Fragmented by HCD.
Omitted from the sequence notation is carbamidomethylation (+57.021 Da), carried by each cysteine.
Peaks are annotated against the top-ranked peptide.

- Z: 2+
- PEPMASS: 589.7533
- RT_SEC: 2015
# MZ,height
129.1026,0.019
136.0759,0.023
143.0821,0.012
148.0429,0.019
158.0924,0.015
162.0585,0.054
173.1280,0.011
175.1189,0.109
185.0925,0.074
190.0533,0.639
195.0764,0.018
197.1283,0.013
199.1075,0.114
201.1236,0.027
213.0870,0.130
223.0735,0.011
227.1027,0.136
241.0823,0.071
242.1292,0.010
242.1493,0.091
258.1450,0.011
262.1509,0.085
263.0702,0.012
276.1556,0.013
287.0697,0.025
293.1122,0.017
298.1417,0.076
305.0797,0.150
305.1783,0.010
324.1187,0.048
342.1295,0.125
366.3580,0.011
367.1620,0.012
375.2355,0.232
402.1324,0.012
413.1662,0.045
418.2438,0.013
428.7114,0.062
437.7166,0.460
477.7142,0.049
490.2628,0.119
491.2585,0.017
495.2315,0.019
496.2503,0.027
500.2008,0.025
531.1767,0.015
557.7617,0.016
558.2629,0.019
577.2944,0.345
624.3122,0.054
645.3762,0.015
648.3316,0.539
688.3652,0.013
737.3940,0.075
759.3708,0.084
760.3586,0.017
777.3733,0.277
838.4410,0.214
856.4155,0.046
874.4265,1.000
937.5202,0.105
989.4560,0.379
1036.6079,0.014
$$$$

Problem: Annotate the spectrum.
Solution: 158.09 -> y1-NH3, 162.06 -> a1, 173.13 -> int. LS-CO, 175.12 -> y1, 185.09 -> int. DP-CO, 190.05 -> b1, 199.11 -> int. PE-CO, 201.12 -> int. LS, 213.09 -> int. DP, 227.10 -> int. PE, 241.08 -> b2-CH4SO, 262.15 -> y2, 287.07 -> b2-H2O, 298.14 -> int. PEA, 305.08 -> b2, 324.12 -> int. DPE-H2O, 342.13 -> int. DPE, 375.24 -> y3, 402.13 -> b3, 413.17 -> int. DPEA, 428.71 -> y8-H2O²⁺, 437.72 -> y8²⁺, 490.26 -> y4, 495.23 -> y9²⁺, 500.20 -> int. PEASD, 531.18 -> b4, 577.29 -> y5, 648.33 -> y6, 759.37 -> y7-H2O, 777.37 -> y7, 856.42 -> y8-H2O, 874.43 -> y8, 989.46 -> y9

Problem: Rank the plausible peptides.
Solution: [Acetyl]-M[Oxidation]DPEASDLSR
ID confidence: 99%

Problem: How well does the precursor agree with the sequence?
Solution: Calc. m/z 589.7533, error -0.1 ppm.

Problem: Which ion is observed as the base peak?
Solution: m/z 874.4265, ion y8, the last 8 residues (PEASDLSR), charge 1+.

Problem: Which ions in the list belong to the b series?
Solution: b1, b2, b3 and b4.